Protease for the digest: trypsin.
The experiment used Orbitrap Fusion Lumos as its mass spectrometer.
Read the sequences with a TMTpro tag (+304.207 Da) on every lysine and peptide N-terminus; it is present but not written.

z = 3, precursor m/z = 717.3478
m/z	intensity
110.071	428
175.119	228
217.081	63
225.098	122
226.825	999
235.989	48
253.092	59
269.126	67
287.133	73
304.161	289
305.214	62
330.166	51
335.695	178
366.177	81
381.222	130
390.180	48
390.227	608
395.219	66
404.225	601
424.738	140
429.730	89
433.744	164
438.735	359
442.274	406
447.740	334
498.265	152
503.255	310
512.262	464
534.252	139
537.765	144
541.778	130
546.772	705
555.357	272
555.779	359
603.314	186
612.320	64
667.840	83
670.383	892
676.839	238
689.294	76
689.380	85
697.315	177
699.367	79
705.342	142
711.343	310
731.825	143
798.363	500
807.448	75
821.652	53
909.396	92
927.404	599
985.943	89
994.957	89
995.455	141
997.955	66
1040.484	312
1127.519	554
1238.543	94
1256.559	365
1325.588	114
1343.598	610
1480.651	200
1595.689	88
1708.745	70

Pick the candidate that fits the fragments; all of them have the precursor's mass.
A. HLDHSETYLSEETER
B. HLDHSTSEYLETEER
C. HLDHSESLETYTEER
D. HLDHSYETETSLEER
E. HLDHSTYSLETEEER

Candidate C.

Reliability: very high
Assigned peaks: 110.071 = Imm-H | 175.119 = y1 | 217.081 = SE internal | 225.098 = HS internal | 253.092 = DH internal | 287.133 = y2-NH3 | 304.161 = y2 | 305.214 = tag ion | 330.166 = ESL internal | 335.695 = b3^2 | 366.177 = LDH internal | 395.219 = b4-H2O^2 | 404.225 = b4^2 | 438.735 = b5-H2O^2 | 442.274 = b1 | 447.740 = b5^2 | 503.255 = b6-H2O^2 | 512.262 = b6^2 | 534.252 = y4 | 546.772 = b7-H2O^2 | 555.357 = b2 | 555.779 = b7^2 | 603.314 = b8-H2O^2 | 612.320 = b8^2 | 667.840 = b9-H2O^2 | 670.383 = b3 | 676.839 = b9^2 | 697.315 = y5 | 711.343 = parent-H2O^3 | 731.825 = y12-H2O^2 | 798.363 = y6 | 807.448 = b4 | 909.396 = y7-H2O | 927.404 = y7 | 1040.484 = y8 | 1127.519 = y9 | 1238.543 = y10-H2O | 1256.559 = y10 | 1325.588 = y11-H2O | 1343.598 = y11 | 1480.651 = y12 | 1595.689 = y13